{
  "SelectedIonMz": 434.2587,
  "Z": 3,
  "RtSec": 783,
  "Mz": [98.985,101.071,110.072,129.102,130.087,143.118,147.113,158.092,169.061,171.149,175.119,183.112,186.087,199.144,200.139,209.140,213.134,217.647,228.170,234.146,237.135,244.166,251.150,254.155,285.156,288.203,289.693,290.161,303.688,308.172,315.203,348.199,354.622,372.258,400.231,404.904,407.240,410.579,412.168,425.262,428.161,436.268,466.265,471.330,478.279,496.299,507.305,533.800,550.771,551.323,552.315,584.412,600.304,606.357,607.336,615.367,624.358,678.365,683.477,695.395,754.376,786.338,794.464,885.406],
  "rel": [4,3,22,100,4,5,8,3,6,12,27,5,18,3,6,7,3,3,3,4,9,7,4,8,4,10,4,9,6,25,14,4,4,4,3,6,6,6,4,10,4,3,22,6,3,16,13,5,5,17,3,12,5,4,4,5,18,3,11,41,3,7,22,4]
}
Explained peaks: 101.071 -> Q immonium, 110.072 -> H immonium, 158.092 -> y1-NH3, 175.119 -> y1, 183.112 -> b2-NH3, 200.139 -> b2, 209.140 -> int(HV-CO), 213.134 -> y3++, 237.135 -> int(HV), 251.150 -> int(LH), 254.155 -> b5++, 288.203 -> y2, 303.688 -> b6++, 308.172 -> int(GLH), 348.199 -> y6++, 407.240 -> int(GLHV), 410.579 -> y11+++, 425.262 -> y3, 436.268 -> int(KGLH), 466.265 -> y8++, 496.299 -> y4, 507.305 -> b5, 551.323 -> y10++, 607.336 -> y5-NH3, 615.367 -> y11++, 624.358 -> y5, 678.365 -> y6-NH3, 695.395 -> y6, 794.464 -> y7
Assignment: AKGLHVAQAHLR
Estimated confidence: high, 99%
Formula: C57H97N21O14
Error: +1.4 ppm
Cleavages seen: 10 of 11
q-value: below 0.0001
Taxon: Frankia alni
Precursor neutral mass: 1299.754 Da
Order taken from the database: G3-L4
Looks chimeric with: GQVIVKPK (2+), giving 147.113 -> y1, 186.087 -> b2, 244.166 -> y2, 285.156 -> b3, 372.258 -> y3, 471.330 -> y4, 584.412 -> y5, 683.477 -> y6

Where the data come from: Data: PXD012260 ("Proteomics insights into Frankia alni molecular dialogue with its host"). Organism: Frankia alni ACN14a. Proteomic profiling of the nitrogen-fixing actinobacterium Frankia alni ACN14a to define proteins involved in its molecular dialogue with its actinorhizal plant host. Experimental condition: strain: ACN14a. The sample was digested using trypsin. Mass spectrometer used: Q Exactive.